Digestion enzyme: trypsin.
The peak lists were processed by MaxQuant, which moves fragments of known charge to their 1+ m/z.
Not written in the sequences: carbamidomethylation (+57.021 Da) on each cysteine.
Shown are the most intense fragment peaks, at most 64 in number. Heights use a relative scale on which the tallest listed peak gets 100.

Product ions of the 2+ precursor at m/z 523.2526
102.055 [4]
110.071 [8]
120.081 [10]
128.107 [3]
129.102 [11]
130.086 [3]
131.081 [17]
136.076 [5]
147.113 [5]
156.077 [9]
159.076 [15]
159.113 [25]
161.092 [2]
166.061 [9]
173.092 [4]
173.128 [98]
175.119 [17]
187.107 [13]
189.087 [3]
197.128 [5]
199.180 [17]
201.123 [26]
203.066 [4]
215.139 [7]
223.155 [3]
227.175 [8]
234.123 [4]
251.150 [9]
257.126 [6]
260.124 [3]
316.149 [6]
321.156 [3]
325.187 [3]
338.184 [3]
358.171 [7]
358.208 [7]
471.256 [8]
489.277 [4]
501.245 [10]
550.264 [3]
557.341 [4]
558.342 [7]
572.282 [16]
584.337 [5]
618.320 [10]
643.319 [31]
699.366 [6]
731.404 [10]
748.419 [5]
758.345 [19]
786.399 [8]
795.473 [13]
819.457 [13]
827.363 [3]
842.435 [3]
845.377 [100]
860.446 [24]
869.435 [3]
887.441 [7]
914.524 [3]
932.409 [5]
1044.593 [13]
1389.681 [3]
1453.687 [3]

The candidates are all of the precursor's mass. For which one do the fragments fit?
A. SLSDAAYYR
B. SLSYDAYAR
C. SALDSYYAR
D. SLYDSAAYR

It is A, SLSDAAYYR.

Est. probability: 0.99
Assignments: imm(Y) at 136.076 | a2 at 173.128 | y1 at 175.119 | b2 at 201.123 | internal SD at 203.066 | internal LSD at 316.149 | y2-NH3 at 321.156 | y2 at 338.184 | y3 at 501.245 | y4 at 572.282 | y5 at 643.319 | y6 at 758.345 | y7-H2O at 827.363 | y7 at 845.377